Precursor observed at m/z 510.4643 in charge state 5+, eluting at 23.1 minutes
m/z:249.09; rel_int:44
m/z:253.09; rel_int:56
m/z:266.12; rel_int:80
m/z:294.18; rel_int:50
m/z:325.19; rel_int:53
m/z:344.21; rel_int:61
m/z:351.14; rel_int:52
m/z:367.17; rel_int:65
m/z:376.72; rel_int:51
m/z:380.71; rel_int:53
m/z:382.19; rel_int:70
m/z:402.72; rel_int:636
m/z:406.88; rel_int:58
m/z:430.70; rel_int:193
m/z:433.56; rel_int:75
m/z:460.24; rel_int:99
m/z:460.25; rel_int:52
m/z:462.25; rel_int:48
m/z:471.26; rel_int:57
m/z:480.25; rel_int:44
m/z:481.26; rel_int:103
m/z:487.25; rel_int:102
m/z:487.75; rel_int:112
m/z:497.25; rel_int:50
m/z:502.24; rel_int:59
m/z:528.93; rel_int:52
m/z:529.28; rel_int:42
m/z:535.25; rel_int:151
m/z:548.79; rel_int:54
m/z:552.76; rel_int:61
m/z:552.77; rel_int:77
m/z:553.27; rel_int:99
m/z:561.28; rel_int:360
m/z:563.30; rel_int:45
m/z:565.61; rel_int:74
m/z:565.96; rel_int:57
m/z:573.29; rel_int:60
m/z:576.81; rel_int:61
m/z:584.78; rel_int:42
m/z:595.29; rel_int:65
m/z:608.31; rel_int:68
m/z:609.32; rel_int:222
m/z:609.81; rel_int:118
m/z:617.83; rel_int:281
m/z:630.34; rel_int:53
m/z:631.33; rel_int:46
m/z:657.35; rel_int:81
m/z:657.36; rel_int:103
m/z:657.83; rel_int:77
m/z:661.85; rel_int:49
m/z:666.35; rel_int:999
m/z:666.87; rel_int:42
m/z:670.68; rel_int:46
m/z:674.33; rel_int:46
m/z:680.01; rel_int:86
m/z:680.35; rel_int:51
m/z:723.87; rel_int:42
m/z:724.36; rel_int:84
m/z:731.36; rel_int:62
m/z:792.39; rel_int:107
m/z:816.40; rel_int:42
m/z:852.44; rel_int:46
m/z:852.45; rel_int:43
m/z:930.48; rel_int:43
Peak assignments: 666.35 -> y12++, 402.72 -> y7++, 561.28 -> y10++, 617.83 -> y11++, 535.25 -> y5, 792.39 -> y14++, 553.27 -> y10-NH3++ iso1, 460.24 -> y8++, 657.35 -> y12-H2O++, 552.77 -> y10-NH3++, 657.83 -> b11++, 382.19 -> int. MLH, 367.17 -> int. HQT, 502.24 -> y9-NH3++, 471.26 -> int. QTIQ, 674.33 -> y6-NH3, 723.87 -> y13++
Best candidate: LMLHQTIQHDPLTTDLRSSADR - probable, 90%
Chemical formula: C107H178N34O36S
Precursor mass error: -0.5 ppm
Backbone bonds with an ion: 8 of 21
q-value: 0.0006
Protein's organism: Mus musculus
Order not fixed by the main ion series: L1-Q8, L16-R17, S18-R22

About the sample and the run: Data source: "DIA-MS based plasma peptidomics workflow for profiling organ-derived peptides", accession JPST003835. Species of origin: Mus musculus. Sample details: material: cerebellum; extract: endogenous peptide extract. Undigested sample; no protease applied. For these measurements the instrument was timsTOF HT.